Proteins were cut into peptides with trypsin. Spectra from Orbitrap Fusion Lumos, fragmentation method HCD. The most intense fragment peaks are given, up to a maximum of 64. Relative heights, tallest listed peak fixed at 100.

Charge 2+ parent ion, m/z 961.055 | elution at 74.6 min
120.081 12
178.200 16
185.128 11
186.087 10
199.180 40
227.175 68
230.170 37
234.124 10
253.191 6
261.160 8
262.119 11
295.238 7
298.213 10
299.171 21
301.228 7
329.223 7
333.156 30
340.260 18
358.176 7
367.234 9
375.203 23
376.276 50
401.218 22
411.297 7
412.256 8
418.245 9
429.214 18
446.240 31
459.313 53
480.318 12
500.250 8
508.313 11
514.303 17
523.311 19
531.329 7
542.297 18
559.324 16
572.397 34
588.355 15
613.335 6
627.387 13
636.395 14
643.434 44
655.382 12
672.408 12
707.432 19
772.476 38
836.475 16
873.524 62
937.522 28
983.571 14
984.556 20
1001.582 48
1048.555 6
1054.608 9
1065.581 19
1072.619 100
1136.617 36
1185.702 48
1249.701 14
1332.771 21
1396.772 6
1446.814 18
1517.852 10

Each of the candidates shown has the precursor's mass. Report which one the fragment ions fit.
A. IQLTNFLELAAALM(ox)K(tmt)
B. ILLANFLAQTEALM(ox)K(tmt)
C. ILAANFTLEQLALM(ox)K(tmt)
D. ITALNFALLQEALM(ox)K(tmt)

B, namely ILLANFLAQTEALM(ox)K(tmt). Matched fragment ions of the b and y series: 5 for A, 14 for B, 6 for C and 5 for D.

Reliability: 99%
Peaks accounted for: imm. F at 120.081; a2 at 199.180; b2 at 227.175; whole tag at 230.170; internal LLA at 298.213; internal LAN at 299.171; internal ANF at 333.156; b3 at 340.260; internal NFL at 375.203; y1 at 376.276; b4 at 411.297; internal LLAN at 412.256; internal LANF at 446.240; y2-CH4SO at 459.313; b5-NH3 at 508.313; y2 at 523.311; y3-CH4SO at 572.397; y3 at 636.395; y4-CH4SO at 643.434; b6-NH3 at 655.382; b6 at 672.408; y4 at 707.432; y5-CH4SO at 772.476; y5 at 836.475; y6-CH4SO at 873.524; y6 at 937.522; y7-CH4SO at 1001.582; y7-NH3 at 1048.555; y7 at 1065.581; y8-CH4SO at 1072.619; y8 at 1136.617; y9-CH4SO at 1185.702; y9 at 1249.701; y10-CH4SO at 1332.771; y10 at 1396.772; y11-CH4SO at 1446.814; y12-CH4SO at 1517.852